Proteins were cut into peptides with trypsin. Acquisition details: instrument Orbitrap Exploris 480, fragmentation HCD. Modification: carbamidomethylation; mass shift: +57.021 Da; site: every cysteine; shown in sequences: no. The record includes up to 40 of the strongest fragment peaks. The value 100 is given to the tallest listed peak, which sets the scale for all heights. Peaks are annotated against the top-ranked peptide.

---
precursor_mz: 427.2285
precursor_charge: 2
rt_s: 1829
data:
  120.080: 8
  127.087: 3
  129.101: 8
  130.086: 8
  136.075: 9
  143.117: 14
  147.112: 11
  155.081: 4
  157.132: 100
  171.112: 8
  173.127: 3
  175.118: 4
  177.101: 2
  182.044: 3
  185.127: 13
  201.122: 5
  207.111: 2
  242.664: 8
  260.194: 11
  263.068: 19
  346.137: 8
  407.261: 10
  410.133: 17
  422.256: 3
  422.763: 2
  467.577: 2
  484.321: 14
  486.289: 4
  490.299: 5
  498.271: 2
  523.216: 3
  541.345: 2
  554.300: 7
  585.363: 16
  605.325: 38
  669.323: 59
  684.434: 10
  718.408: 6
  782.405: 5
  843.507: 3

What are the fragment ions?
  147.112 y1 +K
  260.194 y2 +L
  407.261 y3 +F
  554.300 y4 +M(ox)
  669.323 y5 +D
  782.405 y6 +I
  185.127 b2 +AI
  129.101 y1-H2O
  130.086 y1-NH3
  490.299 y4-CH4SO
  605.325 y5-CH4SO
  718.408 y6-CH4SO
  157.132 a2
  263.068 int DM(ox)
  410.133 int DM(ox)F
  523.216 int IDM(ox)F
  120.080 imm. F

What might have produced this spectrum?
- AIDM(ox)FLK, confident, 99%